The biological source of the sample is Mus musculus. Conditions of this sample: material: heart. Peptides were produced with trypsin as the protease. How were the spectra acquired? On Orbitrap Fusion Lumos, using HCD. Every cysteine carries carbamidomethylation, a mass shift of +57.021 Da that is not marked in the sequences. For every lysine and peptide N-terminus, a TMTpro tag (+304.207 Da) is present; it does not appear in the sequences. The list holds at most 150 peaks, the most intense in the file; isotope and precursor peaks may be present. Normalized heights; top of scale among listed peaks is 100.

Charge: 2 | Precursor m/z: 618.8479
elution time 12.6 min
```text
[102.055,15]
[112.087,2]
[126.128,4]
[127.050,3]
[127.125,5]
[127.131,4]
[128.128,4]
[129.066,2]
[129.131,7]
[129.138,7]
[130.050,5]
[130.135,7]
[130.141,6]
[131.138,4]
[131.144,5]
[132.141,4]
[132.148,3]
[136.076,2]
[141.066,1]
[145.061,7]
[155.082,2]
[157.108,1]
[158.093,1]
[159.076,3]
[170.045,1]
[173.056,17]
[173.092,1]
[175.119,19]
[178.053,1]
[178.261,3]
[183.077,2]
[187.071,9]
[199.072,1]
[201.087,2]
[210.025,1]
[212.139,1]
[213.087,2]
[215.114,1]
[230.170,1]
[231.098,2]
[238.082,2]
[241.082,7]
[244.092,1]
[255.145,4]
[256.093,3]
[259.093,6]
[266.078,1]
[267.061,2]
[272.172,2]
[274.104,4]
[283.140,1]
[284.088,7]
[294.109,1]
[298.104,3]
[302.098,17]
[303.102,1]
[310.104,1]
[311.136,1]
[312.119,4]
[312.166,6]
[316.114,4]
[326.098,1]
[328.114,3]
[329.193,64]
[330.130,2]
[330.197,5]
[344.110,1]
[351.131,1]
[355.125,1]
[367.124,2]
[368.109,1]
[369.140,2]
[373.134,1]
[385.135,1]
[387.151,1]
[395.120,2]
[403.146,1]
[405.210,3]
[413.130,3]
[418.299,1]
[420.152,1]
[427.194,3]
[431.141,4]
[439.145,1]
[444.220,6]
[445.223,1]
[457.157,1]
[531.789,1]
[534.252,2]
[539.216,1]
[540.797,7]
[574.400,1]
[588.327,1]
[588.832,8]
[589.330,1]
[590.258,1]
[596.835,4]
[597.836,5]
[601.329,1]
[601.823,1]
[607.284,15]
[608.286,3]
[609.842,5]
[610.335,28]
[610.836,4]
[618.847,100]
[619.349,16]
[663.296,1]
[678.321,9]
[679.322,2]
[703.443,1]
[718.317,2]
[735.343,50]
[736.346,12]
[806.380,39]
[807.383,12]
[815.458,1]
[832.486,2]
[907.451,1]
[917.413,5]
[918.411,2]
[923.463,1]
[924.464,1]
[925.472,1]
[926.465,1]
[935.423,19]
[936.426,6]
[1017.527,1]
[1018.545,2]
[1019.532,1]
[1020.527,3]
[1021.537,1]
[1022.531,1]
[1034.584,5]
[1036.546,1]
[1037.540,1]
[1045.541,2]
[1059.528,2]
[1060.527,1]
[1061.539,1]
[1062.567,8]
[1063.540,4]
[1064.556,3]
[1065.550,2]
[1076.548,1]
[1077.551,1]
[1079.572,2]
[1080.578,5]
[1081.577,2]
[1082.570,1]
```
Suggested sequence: LREETER - 0.65
Interpreted peaks:
* 102.055 = immonium E
* 112.087 = immonium R-NH3
* 126.128 = reporter
* 127.125 = reporter
* 127.131 = reporter
* 128.128 = reporter
* 129.131 = reporter
* 129.138 = reporter
* 130.135 = reporter
* 130.141 = reporter
* 131.138 = reporter
* 131.144 = reporter
* 132.141 = reporter
* 132.148 = reporter
* 157.108 = y1-H2O
* 158.093 = y1-NH3
* 175.119 = y1
* 405.210 = y3
* 418.299 = b1
* 531.789 = b6++
* 534.252 = y4
* 574.400 = b2
* 609.842 = precursor-H2O++
* 610.335 = precursor-NH3++
* 610.836 = precursor-NH3++ iso1
* 618.847 = precursor++
* 619.349 = precursor++ iso1
* 663.296 = y5
* 703.443 = b3
* 815.458 = b4-NH3
* 832.486 = b4
* 1034.584 = a6
* 1045.541 = b6-NH3
* 1062.567 = b6